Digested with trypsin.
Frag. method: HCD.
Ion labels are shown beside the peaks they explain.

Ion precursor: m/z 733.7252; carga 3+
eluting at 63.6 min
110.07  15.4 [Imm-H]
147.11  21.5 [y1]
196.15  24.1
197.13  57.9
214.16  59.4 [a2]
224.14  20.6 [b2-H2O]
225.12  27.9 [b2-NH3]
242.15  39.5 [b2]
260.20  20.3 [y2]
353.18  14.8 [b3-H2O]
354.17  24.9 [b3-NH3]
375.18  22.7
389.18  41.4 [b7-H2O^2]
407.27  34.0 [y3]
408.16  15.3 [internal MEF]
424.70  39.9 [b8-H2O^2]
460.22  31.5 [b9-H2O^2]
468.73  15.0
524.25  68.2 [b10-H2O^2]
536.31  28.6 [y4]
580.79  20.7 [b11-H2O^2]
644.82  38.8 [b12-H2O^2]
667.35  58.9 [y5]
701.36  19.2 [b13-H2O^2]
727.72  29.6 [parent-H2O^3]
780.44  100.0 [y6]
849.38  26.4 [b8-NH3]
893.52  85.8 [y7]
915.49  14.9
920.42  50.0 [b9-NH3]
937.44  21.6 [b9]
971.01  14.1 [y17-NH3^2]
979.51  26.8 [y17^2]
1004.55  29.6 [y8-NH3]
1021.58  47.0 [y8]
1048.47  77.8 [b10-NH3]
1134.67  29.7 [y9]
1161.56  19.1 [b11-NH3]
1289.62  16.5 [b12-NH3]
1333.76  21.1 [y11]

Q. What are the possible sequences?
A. QLEAESHAAQLQILMEFLK [0.99]

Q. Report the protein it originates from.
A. E3 ubiquitin-protein ligase COP1 (COP1, Q8NHY2), residues 251 to 269.

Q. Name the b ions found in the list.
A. b2 and b9.